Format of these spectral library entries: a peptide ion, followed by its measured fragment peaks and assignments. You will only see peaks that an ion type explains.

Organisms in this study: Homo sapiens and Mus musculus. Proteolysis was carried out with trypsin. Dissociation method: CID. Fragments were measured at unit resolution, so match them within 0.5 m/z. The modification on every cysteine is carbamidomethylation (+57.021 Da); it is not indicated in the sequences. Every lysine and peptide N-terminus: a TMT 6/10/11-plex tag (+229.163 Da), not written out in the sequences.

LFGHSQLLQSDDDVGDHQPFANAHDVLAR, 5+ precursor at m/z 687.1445
458.13	111	y4
547.35	82	b3
573.15	184	y5
583.26	999	y16 3+
606.16	398	y11 2+
666.38	109	b4-H2O
710.30	80	y6
753.39	149	b5-H2O
807.50	390	y22 3+
843.75	439	b13 2+
Estimated probability: 0.99